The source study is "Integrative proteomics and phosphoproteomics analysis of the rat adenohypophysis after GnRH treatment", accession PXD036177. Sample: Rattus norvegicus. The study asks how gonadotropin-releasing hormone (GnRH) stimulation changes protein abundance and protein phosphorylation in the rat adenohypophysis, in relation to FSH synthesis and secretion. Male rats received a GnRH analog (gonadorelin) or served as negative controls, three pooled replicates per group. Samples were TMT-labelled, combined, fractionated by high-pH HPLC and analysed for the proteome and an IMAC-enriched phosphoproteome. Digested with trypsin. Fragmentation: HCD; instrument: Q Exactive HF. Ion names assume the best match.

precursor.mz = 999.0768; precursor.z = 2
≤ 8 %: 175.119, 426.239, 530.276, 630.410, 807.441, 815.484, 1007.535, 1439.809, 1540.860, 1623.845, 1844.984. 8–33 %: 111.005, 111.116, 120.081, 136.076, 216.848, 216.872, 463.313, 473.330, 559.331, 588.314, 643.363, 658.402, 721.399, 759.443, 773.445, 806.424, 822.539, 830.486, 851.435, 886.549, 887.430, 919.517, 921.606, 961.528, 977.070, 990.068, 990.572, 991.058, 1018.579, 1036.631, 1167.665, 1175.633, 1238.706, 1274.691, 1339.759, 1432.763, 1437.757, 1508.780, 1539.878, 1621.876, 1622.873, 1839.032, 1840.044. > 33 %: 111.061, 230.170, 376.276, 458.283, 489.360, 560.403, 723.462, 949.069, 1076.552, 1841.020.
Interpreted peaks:
m/z 376.276: y1
m/z 489.360: y2
m/z 560.403: y3
m/z 723.462: y4
m/z 822.539: y5
m/z 921.606: y6
m/z 1036.631: y7
m/z 1167.665: y8
m/z 1238.706: y9
m/z 1339.759: y10
m/z 1539.878: y12
m/z 458.283: b1
m/z 559.331: b2
m/z 658.402: b3
m/z 759.443: b4
m/z 830.486: b5
m/z 961.528: b6
m/z 1076.552: b7
m/z 1175.633: b8
m/z 588.314: b8^2
m/z 1274.691: b9
m/z 1437.757: b10
m/z 1508.780: b11
m/z 1621.876: b12
m/z 630.410: a3
m/z 990.068: precursor-H2O^2
m/z 990.572: precursor-NH3^2
m/z 136.076: imm Y
m/z 230.170: cleaved tag
m/z 1622.873: b12 isotope
Peptide call: (tmt)-K(succ)TVTAMDVVYALK(tmt)
ID confidence: 0.90
Modifications: a TMT 6/10/11-plex tag on the N-terminus, succinylation on K1 and a TMT 6/10/11-plex tag on K13
Monoisotopic mass: 1996.1320 Da
Intensity explained: 58%
Observed mass: 1996.139 Da